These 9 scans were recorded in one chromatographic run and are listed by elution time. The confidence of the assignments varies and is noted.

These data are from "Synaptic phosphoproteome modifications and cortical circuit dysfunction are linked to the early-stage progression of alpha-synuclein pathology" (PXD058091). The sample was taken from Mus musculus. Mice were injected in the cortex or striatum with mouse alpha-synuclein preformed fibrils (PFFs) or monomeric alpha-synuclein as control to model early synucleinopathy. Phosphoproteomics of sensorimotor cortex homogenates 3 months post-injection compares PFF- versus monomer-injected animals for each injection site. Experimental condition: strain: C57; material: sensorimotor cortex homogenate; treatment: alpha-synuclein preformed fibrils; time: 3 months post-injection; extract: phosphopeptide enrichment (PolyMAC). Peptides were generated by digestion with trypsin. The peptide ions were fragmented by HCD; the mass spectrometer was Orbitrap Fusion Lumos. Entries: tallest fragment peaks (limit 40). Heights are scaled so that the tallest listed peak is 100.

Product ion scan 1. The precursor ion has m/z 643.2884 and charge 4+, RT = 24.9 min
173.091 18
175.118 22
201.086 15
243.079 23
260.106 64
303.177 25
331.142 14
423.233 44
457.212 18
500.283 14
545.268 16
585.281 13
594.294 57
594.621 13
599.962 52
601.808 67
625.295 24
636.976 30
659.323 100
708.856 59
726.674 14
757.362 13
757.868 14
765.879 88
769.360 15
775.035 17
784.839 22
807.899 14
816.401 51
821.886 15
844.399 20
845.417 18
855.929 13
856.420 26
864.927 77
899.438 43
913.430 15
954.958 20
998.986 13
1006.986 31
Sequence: MQAESQS[Phospho]PTNVDLEDKEREQR
How sure: 95%
Other candidates: none found
PTMs: phosphorylation on S7; From protein: 182 kDa tankyrase-1-binding protein (Tnks1bp1, P58871); Protein positions: 1057-1077
Peak identities:
int. AE-CO 173.09
y1 175.12
int. AE 201.09
b2-NH3 243.08
b2 260.11
y2 303.18
b3 331.14
y6(2+) 423.23
y8(2+) 545.27
y9(2+) 601.81
y10(2+) 659.32
y11(2+) 708.86
y12-NH3(2+) 757.36
y12-NH3(2+)+i 757.87
y12(2+) 765.88
y13(2+) 816.40
y14-H2O(2+) 855.93
y14-NH3(2+) 856.42
y14(2+) 864.93
y15-H3PO4(2+) 899.44
y17-H3PO4(2+) 1006.99

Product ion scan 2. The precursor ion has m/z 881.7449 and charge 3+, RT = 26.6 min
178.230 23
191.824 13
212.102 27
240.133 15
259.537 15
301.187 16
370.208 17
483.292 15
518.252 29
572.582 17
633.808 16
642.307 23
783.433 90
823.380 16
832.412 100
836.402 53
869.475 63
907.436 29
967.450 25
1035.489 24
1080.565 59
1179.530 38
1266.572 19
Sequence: REHANIDAQSGSQAPNPSTTIS[Phospho]PGK
How sure: 90%
Other candidates: none found
PTMs: phosphorylation on S22; From protein: NAD-dependent protein deacetylase sirtuin-2 (Sirt2, Q8VDQ8); Protein positions: 347-371
Peak identities:
int. PN 212.10
y3 301.19
y4-H3PO4 370.21
y5-H3PO4 483.29
b9(2+) 518.25
b7 836.40
y9-H3PO4 869.48
b8 907.44
y9 967.45
b9 1035.49
y11-H3PO4 1080.57
b12 1266.57

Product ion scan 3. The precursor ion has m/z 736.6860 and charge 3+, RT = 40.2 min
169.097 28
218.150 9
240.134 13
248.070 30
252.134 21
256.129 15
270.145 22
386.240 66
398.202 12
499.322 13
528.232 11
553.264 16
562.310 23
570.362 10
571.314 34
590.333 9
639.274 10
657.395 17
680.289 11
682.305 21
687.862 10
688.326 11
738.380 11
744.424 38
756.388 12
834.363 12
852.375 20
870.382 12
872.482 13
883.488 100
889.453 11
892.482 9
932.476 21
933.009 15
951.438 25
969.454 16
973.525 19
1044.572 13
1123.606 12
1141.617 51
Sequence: ATPAT[Phospho]EESTVPATQSSALPAAK
How sure: 35%
Other candidates: AT[Phospho]PATEESTVPATQSSALPAAK (prob. 35%); ATPATEES[Phospho]TVPATQSSALPAAK (prob. 20%); ATPATEEST[Phospho]VPATQSSALPAAK (prob. 10%)
The site of the modification is ambiguous.
From protein: CaM kinase-like vesicle-associated protein (Camkv, Q3UHL1); Protein positions: 445-466
Peak identities for the first candidate:
int. PA 169.10
y2 218.15
int. PAA 240.13
b3-H2O 252.13
b3 270.15
y4 386.24
int. PATQ 398.20
y5 499.32
b6-H3PO4 553.26
y12-H2O(2+) 562.31
y6 570.36
y12(2+) 571.31
y7 657.40
b7-H3PO4 682.31
y8 744.42
b9-H3PO4 870.38
y9 872.48
b10-H3PO4 969.45
y10 973.53
y11 1044.57
y12-H2O 1123.61
y12 1141.62

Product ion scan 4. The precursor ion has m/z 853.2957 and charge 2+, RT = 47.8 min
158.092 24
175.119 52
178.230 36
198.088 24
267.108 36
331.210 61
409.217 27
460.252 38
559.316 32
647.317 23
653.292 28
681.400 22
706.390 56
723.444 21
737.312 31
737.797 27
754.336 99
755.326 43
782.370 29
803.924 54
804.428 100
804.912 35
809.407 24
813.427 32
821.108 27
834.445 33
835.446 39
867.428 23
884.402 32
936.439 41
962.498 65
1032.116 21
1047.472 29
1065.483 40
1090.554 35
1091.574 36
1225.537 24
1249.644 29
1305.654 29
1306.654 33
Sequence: QS[Phospho]SC[Carbamidomethyl]ES[Phospho]ITDEFSR
How sure: 65%
Other candidates: QSS[Phospho]C[Carbamidomethyl]ES[Phospho]ITDEFSR (prob. 30%)
The site of the modification is ambiguous.
From protein: A-kinase anchor protein SPHKAP (Sphkap, Q6NSW3); Protein positions: 1104-1116
Peak identities for the first candidate:
y1-NH3 158.09
y1 175.12
b2-H3PO4 198.09
y3 409.22
y5 653.29
y6-NH3 737.31
y6 754.34
y7 867.43
y8-H3PO4 936.44
y9-H3PO4 1065.48
y10-H3PO4 1225.54

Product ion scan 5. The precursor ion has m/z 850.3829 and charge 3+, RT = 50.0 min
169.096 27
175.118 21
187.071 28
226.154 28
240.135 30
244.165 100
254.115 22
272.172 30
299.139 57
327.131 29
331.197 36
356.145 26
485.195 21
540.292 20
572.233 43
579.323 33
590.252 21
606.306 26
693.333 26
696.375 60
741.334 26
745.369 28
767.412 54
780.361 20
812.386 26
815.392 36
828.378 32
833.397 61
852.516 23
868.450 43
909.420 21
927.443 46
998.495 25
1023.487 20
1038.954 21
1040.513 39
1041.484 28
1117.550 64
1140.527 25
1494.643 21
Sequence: KSEQPEEVLSS[Phospho]EEETAGVEHVR
How sure: 60%
Other candidates: KSEQPEEVLS[Phospho]SEEETAGVEHVR (prob. 25%)
The site of the modification is ambiguous.
From protein: Receptor-type tyrosine-protein phosphatase N2 (Ptprn2, P80560); Protein positions: 413-434
Peak identities for the first candidate:
y1 175.12
int. PEE 356.15
y4 540.29
y6 696.38
y7 767.41
b7 828.38
y8 868.45
b8-H2O 909.42
b8 927.44
b9-NH3 1023.49
y18(2+) 1038.95
b9 1040.51

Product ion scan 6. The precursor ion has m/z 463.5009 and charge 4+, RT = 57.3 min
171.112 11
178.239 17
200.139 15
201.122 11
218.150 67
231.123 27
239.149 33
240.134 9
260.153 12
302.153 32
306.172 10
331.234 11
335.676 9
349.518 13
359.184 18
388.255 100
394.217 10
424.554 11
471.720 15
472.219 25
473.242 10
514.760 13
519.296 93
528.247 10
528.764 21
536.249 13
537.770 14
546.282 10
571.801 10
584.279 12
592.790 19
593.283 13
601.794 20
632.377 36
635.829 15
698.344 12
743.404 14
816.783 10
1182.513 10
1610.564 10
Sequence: QKHPDKDLEQLMGIAK
How sure: 90%
Other candidates: none found
PTMs: none
Peak identities:
int. GI 171.11
y2-H2O 200.14
y2-NH3 201.12
y2 218.15
b2-H2O 239.15
b2-NH3 240.13
y5(2+) 260.15
int. LMG 302.15
y3 331.23
b6-NH3(2+) 359.18
y4 388.26
b3 394.22
b8-NH3(2+) 473.24
y5 519.30
b9-NH3(2+) 537.77
b9(2+) 546.28
b10-NH3(2+) 601.79
y6 632.38
y7-NH3 743.40

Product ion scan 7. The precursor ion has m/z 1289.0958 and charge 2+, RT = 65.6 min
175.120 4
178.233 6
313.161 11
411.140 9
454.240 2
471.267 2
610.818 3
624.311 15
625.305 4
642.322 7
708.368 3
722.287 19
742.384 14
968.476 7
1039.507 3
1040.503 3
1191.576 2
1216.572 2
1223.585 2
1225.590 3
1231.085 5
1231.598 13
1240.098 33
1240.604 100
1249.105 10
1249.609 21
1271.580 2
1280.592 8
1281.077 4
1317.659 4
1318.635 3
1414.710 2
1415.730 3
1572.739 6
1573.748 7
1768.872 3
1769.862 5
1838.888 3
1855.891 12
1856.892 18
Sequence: SRS[Phospho]PVDSPVPASMFAPEPSSPGAAR
How sure: 70%
Other candidates: S[Phospho]RSPVDSPVPASMFAPEPSSPGAAR (prob. 20%)
The site of the modification is ambiguous.
From protein: GTP-binding protein 1 (Gtpbp1, O08582); Protein positions: 6-30
Peak identities for the first candidate:
y1 175.12
b3-H3PO4 313.16
b3 411.14
y5-NH3 454.24
y5 471.27
b6-H3PO4 624.31
b6 722.29
y8 742.38
y10 968.48
y11 1039.51
y11+i 1040.50
parent-H3PO4(2+) 1240.10
parent-NH3(2+) 1280.59
y16 1572.74
y16+i 1573.75
y18 1768.87
y18+i 1769.86
y19-NH3 1838.89
y19 1855.89
y19+i 1856.89

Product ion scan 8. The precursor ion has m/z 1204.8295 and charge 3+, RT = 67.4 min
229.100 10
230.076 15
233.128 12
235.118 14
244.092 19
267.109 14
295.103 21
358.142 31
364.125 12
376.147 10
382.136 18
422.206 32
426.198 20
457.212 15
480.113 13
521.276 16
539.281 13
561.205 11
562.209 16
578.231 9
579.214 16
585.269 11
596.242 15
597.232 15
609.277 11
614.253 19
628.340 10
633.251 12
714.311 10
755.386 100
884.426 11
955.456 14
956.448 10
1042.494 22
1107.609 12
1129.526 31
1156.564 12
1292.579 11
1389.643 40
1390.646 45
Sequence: QGS[Phospho]GSSQPMEVQEGYGFGSDDPYSSAEPHVSGMK
How sure: 45%
Other candidates: QGSGS[Phospho]SQPMEVQEGYGFGSDDPYSSAEPHVSGMK (prob. 20%); QGSGSS[Phospho]QPMEVQEGYGFGSDDPYSSAEPHVSGMK (prob. 15%); QGSGSSQPMEVQEGYGFGS[Phospho]DDPYSSAEPHVSGMK (prob. 10%)
The site of the modification is ambiguous.
From protein: Transcription intermediary factor 1-beta (Trim28, Q62318); Protein positions: 436-469
Peak identities for the first candidate:
int. PM 229.10
int. PH 235.12
int. PME 358.14
int. DPY 376.15
y4 422.21
int. PMEV 457.21
b5-NH3 480.11
y5 521.28
int. PMEVQ 585.27
int. PHVSGM 609.28
b7-H3PO4 614.25
int. PMEVQE 714.31
y7 755.39
y8 884.43
y9 955.46
y10 1042.49
y11 1129.53
y12 1292.58
y13 1389.64
y13+i 1390.65

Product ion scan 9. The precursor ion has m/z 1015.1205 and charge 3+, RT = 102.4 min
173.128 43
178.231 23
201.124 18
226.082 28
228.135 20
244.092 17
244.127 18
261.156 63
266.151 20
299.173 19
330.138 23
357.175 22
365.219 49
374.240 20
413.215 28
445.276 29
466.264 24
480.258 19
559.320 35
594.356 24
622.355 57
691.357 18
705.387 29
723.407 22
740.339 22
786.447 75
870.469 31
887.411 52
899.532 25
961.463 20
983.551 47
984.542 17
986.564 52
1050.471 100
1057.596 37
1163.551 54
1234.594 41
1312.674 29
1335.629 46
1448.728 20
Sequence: S[Phospho]SSISSIDKDS[Phospho]KEAITALYFMESFAR
How sure: 15%
Other candidates: S[Phospho]SSISS[Phospho]IDKDSKEAITALYFMESFAR (prob. 15%); S[Phospho]SSIS[Phospho]SIDKDSKEAITALYFMESFAR (prob. 10%); SSS[Phospho]ISS[Phospho]IDKDSKEAITALYFMESFAR (prob. 5%)
The site of the modification is ambiguous.
Peak identities for the first candidate:
b3-H3PO4 244.09
b4-H3PO4 357.18
y4 480.26
y6 740.34
y7 887.41
y8 1050.47
y9 1163.55
y10 1234.59
y11 1335.63
y12 1448.73
Probably mixed in: TVPPAVTGVTFLSGGQSEEEASINLNAINK (3+, m/z 1015.19): b2 201.12, y2 261.16, y3 374.24, y4 445.28, b5 466.26, y5 559.32, b8 723.41, y7 786.45, y8 899.53, y9 986.56, y10 1057.60